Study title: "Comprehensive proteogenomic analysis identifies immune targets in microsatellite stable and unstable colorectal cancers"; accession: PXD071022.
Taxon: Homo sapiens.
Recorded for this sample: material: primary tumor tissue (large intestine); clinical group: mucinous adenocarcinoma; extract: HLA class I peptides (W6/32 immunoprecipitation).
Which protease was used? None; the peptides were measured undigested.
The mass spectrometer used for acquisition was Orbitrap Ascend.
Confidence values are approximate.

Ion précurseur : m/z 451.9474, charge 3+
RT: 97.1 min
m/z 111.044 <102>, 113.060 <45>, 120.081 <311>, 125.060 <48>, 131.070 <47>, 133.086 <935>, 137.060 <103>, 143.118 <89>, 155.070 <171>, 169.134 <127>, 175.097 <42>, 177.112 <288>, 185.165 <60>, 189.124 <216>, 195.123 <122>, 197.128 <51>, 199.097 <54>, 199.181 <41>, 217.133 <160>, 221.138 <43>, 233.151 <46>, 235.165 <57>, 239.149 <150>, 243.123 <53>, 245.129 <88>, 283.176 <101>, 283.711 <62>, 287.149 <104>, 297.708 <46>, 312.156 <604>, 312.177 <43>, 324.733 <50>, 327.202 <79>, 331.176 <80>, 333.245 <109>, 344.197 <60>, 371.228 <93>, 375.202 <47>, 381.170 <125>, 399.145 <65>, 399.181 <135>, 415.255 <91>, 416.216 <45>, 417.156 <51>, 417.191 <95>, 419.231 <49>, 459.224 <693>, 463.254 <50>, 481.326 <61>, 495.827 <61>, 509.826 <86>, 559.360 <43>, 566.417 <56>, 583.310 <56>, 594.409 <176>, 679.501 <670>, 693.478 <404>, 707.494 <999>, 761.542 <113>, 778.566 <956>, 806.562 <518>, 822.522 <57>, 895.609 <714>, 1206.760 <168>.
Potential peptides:
  FPVDPRKVLIVA, 0.90
PTMs: none
Formula: C65H108N16O15
Theoretical neutral mass: 1352.8180 Da
Precursor mass error: +1.7 ppm
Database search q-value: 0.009
Protein match: BTB/POZ domain-containing protein KCTD3 (KCTD3, Q9Y597)
Species: Homo sapiens
Measured neutral mass: 1352.820 Da
Order not shown by the fragments: P5-I10, V11-A12
Fragment matches: 120.081 (immonium F), 189.124 (y2), 217.133 (a2), 245.129 (b2), 312.156 (int(PVD)), 344.197 (b3), 459.224 (b4), 481.326 (int(PRKV)), 594.409 (int(PRKVL)), 707.494 (int(PRKVLI)), 895.609 (y8), 1206.760 (y11)